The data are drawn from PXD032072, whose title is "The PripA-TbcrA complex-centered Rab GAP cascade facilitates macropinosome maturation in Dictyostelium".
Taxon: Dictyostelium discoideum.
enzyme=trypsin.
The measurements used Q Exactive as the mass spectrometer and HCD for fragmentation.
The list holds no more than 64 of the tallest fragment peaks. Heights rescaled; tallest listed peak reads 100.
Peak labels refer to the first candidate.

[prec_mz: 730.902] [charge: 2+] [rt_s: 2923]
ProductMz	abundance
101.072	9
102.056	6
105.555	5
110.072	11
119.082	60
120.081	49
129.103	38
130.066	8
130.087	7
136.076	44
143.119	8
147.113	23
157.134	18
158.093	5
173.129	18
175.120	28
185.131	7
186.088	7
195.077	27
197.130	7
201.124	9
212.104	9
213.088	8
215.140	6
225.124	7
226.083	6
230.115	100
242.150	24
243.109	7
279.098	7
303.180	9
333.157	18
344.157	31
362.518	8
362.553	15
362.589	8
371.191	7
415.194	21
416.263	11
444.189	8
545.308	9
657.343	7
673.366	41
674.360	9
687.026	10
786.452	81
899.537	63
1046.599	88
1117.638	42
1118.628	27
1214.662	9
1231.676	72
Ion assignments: 175.120: y(1)+; 303.180: y(2)+; 416.263: y(3)+; 545.308: y(4)+; 673.366: y(5)+; 786.452: y(6)+; 899.537: y(7)+; 1046.599: y(8)+; 1117.638: y(9)+; 1231.676: y(10)+; 230.115: b(2)+; 344.157: b(3)+; 415.194: b(4)+; 158.093: y(1)-NH3+; 1214.662: y(10)-NH3+; 212.104: b(2)-H2O+; 213.088: b(2)-NH3+; 657.343: b(6)-H2O+; 186.088: internal-NA; 242.150: internal-LQ; 243.109: internal-QN; 333.157: internal-NAF; 371.191: internal-LQE; 101.072: imm Q; 102.056: imm E; 120.081: imm F
Peptide: TQNAFLLQEIQR (prob. 99%)
Chemical formula: C64H105N19O20 | Calculated monoisotopic mass: 1459.7783 Da | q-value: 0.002 | Source protein: PH domain-containing protein DDB_G0275795 (DDB_G0275795, Q1ZXL0) | Protein positions: 686-697 | Observed mass: 1459.789 Da | Residues the ladder does not order: T1-Q2